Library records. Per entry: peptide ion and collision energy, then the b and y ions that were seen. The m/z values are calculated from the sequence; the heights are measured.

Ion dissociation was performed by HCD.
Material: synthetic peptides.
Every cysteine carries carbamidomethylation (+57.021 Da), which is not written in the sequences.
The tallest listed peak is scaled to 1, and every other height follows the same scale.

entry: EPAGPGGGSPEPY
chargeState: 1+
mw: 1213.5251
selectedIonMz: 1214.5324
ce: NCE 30
mz_array: [227.103,279.134,505.229,509.235,566.257,592.261,710.310,860.378,917.400,936.406,1085.490]
intensity_array: [0.11,1.00,0.31,0.06,0.08,0.11,0.31,0.25,0.19,0.14,0.06]
label: ["b2","y2","y4","b6","b7","y5","b9","y9","y10","b11","y12"]

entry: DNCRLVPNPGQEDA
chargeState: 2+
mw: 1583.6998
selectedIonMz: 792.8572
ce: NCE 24
mz_array: [205.082,334.124,462.183,546.209,562.269,616.257,626.299,659.293,690.820,748.333,758.361,827.353,855.414,926.421,969.457,1123.531,1251.590]
intensity_array: [0.02,0.03,0.03,0.02,0.01,0.58,0.04,0.05,0.07,0.03,1.00,0.60,0.02,0.03,0.56,0.06,0.06]
label: ["y2","y3","y4","b4","b10^2","y6","b11^2","b5","b12^2","b13^2","b6","y8","b7","y9","b8","b10","b11"]

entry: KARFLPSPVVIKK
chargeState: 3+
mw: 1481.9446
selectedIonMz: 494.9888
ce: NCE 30
mz_array: [147.113,275.208,308.700,342.244,356.240,357.227,388.292,400.742,434.287,449.269,487.360,498.803,503.309,548.337,586.429,604.879,616.393,668.927,677.932,683.481,770.513,800.478,867.566,996.599,1095.667]
intensity_array: [0.34,0.29,0.34,1.00,0.02,0.46,0.22,0.81,0.24,0.32,0.56,0.34,0.07,0.27,0.32,0.05,0.54,0.07,0.22,0.95,0.24,0.29,0.20,0.02,0.07]
label: ["y1","y2","b5^2","y6^2","b3","b6^2","y3","b7^2","y8^2","b8^2","y4","b9^2","b4","b10^2","y5","b11^2","b5","b12^2","y12^2","y6","y7","b7","y8","b9","b10"]

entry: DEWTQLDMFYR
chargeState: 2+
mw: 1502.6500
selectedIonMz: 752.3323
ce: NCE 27
mz_array: [175.119,245.077,338.182,431.156,485.251,486.734,532.204,537.258,616.291,630.298,660.262,731.318,773.346,844.402,888.373,972.461,1019.414,1073.508,1166.482,1259.588]
intensity_array: [0.14,0.29,0.19,0.27,0.21,0.03,0.21,0.02,0.31,0.18,0.05,0.66,0.07,0.77,0.02,0.76,0.01,1.00,0.02,0.16]
label: ["y1","b2","y2","b3","y3","y7^2","b4","y8^2","y4","y9^2","b5","y5","b6","y6","b7","y7","b8","y8","b9","y9"]

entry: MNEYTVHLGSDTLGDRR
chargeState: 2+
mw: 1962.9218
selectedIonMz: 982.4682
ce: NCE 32
mz_array: [175.119,246.091,331.220,375.133,538.197,613.815,616.353,639.244,663.350,713.873,717.400,738.313,795.405,832.427,859.926,875.372,895.412,916.948,919.459,976.481,988.456,1045.477,1089.565,1132.509,1226.624,1247.536,1325.692,1461.668,1633.716,1789.817]
intensity_array: [0.82,0.14,1.00,0.24,0.04,0.18,0.02,0.05,0.12,0.10,0.41,0.05,0.27,0.02,0.07,0.25,0.03,0.02,0.04,0.11,0.20,0.04,0.08,0.02,0.05,0.29,0.01,0.02,0.24,0.08]
label: ["y1","b2","y2","b3","b4","y11^2","y5","b5","y12^2","y13^2","y6","b6","y14^2","y7","y15^2","b7","b16^2","y16^2","y8","y9","b8","b9","y10","b10","y11","b11","y12","b13","b15","b16"]

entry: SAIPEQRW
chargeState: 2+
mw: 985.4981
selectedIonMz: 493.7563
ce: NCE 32
mz_array: [159.076,205.097,272.160,358.180,414.722,489.257,618.299,715.352,828.436]
intensity_array: [0.10,0.05,0.03,0.42,0.02,0.19,0.13,1.00,0.04]
label: ["b2","y1","b3","y5^2","y6^2","y3","y4","y5","y6"]

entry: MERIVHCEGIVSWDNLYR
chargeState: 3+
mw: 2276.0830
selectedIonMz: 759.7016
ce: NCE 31
mz_array: [175.119,338.182,383.705,417.191,451.266,463.720,528.242,530.276,556.752,565.309,613.294,629.344,662.829,680.336,706.345,766.403,824.880,856.898,866.416,926.434,953.448,1052.516,1055.476,1112.498,1165.600,1222.621,1225.582,1324.650,1351.664,1511.695]
intensity_array: [0.07,0.03,0.13,0.06,0.02,0.15,0.22,0.04,1.00,0.20,0.25,0.20,0.06,0.13,0.03,0.28,0.02,0.01,0.16,0.02,0.53,0.39,0.01,0.06,0.04,0.13,0.03,0.01,0.05,0.02]
label: ["y1","y2","b6^2","b3","y3","b7^2","b8^2","b4","b9^2","y4","b10^2","b5","b11^2","y5","b12^2","b6","y13^2","b14^2","y6","b7","y7","y8","b8","b9","y9","y10","b10","b11","y11","y12"]